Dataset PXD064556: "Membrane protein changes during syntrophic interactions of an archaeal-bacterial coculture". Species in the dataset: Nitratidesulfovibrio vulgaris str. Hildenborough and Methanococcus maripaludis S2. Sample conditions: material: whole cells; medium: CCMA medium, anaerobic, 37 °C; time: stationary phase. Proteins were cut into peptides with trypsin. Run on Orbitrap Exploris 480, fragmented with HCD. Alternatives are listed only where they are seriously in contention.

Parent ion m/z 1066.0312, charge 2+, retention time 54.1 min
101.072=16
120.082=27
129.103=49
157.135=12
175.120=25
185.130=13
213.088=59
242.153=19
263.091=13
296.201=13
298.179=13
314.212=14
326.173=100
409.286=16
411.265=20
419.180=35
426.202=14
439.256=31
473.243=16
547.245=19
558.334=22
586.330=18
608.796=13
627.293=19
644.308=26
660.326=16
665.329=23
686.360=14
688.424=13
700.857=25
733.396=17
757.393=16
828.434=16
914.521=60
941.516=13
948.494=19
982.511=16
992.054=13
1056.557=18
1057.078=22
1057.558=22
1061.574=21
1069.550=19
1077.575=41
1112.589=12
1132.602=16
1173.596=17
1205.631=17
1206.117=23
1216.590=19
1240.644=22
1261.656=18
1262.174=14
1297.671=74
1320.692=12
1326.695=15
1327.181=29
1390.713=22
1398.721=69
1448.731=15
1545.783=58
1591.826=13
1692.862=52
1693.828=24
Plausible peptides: {"MGNVELPQEAFLAALQVGDE": "fairly confident, 90%"}
Modified residues: none
Molecular formula: C93H147N23O32S
Bonds covered: 7 of 19
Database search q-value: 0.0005
Taxon: Nitratidesulfovibrio vulgaris
Precursor neutral mass: 2130.048 Da
Ions assigned:
| m/z | ion |
|---|---|
| 101.072 | immonium Q |
| 120.082 | immonium F |
| 263.091 | y2+ |
| 419.180 | y4+ |
| 547.245 | y5+ |
| 627.293 | b6-NH3+ |
| 644.308 | b6+ |
| 660.326 | y6+ |
| 1216.590 | b11+ |
| 1390.713 | y13+ |
Probably co-isolated: LISIITVEEALNSEVSGTVR, 2+, precursor 1065.59. Ions: y1+ 175.120, b3+ 314.212, y10+ 1061.574, y11+ 1132.602, y12+ 1261.656